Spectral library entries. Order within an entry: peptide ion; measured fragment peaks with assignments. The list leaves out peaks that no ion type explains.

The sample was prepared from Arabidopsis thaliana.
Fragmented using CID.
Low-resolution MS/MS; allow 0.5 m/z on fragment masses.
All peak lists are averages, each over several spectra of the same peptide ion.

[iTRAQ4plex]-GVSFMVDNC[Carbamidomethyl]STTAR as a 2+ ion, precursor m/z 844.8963
388.30: 8 "b3"
507.31: 9 "a4"
638.42: 12 "a5"
809.43: 100 "y7"
880.50: 64 "b7"
881.48: 21 "b7+i"
924.41: 80 "y8"
925.41: 26 "y8+i"
1023.45: 71 "y9"
1024.46: 28 "y9+i"
1154.52: 71 "y10"
1155.48: 30 "y10+i"
1301.57: 28 "y11"
1302.56: 15 "y11+i"
1370.63: 3 "y12-H2O"
1371.63: 3 "y12-NH3"
1388.57: 31 "y12"
1389.58: 18 "y12+i"
1514.75: 3 "b13"
Est. probability: 99%

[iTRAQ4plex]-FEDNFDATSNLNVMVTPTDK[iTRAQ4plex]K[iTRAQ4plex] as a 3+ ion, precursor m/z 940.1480
563.37: 17 "y2"
564.38: 3 "y2+i"
797.57: 26 "b13-H2O(2+)"
806.58: 100 "b13(2+)"
876.54: 58 "y5"
912.40: 18 "b6"
913.38: 11 "b6+i"
977.58: 51 "y6"
978.54: 15 "y6+i"
983.40: 18 "b7"
984.45: 10 "b7+i"
1076.63: 33 "y7"
1171.55: 3 "b9"
1207.66: 35 "y8"
1208.67: 15 "y8+i"
1285.54: 8 "b10"
1286.49: 6 "b10+i"
1306.76: 7 "y9"
1398.60: 7 "b11"
1399.61: 5 "b11+i"
1512.69: 4 "b12"
1513.78: 4 "b12+i"
1611.81: 7 "b13"
1612.81: 7 "b13+i"
Est. probability: 99%

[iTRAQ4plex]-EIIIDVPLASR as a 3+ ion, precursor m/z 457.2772
272.27: 100 "y5(2+)"
321.66: 4 "y6(2+)"
333.30: 6 "y3"
414.37: 37 "b6(2+)"
428.24: 4 "y4-H2O"
429.30: 19 "y4-NH3"
430.17: 4 "y4-NH3+i"
446.30: 10 "y4"
519.40: 5 "b8(2+)"
543.32: 43 "y5"
544.34: 8 "y5+i"
613.48: 5 "b4"
728.37: 25 "b5"
729.39: 5 "b5+i"
827.51: 38 "b6"
828.45: 9 "b6+i"
Est. probability: 99%